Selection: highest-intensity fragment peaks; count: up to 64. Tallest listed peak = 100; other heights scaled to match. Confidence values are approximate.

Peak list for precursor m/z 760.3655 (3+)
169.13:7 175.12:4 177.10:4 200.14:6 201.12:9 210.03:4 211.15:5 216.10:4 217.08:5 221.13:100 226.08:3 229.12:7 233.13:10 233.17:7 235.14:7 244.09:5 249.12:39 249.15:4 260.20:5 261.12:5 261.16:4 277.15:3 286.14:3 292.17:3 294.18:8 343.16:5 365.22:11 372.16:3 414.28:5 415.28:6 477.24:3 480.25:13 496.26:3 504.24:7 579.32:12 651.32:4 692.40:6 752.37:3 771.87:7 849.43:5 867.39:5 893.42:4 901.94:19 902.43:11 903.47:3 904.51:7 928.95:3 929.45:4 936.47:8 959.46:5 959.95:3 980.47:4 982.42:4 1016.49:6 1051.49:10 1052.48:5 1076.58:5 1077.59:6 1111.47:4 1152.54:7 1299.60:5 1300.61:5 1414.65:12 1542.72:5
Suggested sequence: TFIDPYKDFTDDEIVDAFK
Chance of being right: 99%
Molecular formula: C106H151N21O35
Monoisotopic mass: 2278.0681 Da
Precursor error: +2.9 ppm
Share of listed intensity explained: 69%
Cleavages seen: 14 of 18
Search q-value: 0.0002
Precursor neutral mass: 2278.075 Da
Order taken from the database: T1-F2, P5-Y6, D12-E13, F18-K19
Peak identities:
169.13 7 unknown
175.12 4 unknown
177.10 4 unknown
200.14 6 unknown
201.12 9 int ID-28
210.03 4 unknown
211.15 5 unknown
216.10 4 unknown
217.08 5 int TD
221.13 100 a2
226.08 3 unknown
229.12 7 int ID
233.13 10 int PY-28
233.17 7 int FI-28
235.14 7 unknown
244.09 5 unknown
249.12 39 b2
249.15 4 unknown
260.20 5 unknown
261.12 5 int PY
261.16 4 int FI
277.15 3 y2-17
286.14 3 int VDA
292.17 3 int YK
294.18 8 y2
343.16 5 unknown
365.22 11 y3
372.16 3 unknown
414.28 5 unknown
415.28 6 unknown
477.24 3 b4
480.25 13 y4
496.26 3 unknown
504.24 7 int DPYK
579.32 12 y5
651.32 4 int PYKDF
692.40 6 y6
752.37 3 unknown
771.87 7 y13^2
849.43 5 unknown
867.39 5 unknown
893.42 4 y15-17^2
901.94 19 y15^2
902.43 11 unknown
903.47 3 unknown
904.51 7 unknown
928.95 3 unknown
929.45 4 unknown
936.47 8 y8
959.46 5 y16^2
959.95 3 unknown
980.47 4 b8
982.42 4 unknown
1016.49 6 unknown
1051.49 10 y9
1052.48 5 unknown
1076.58 5 unknown
1077.59 6 unknown
1111.47 4 unknown
1152.54 7 y10
1299.60 5 y11
1300.61 5 y11 M+1
1414.65 12 y12
1542.72 5 y13

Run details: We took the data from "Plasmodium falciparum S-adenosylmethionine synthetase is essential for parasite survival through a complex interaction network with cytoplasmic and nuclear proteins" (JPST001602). Sample conditions: organism: Plasmodium falciparum; strain: NF54; extract: streptavidin pull-down of biotinylated proteins; method: nanoLC-MS/MS Orbitrap Exploris 480 DDA positive mode. Protease: trypsin. Fragmentation was done with HCD.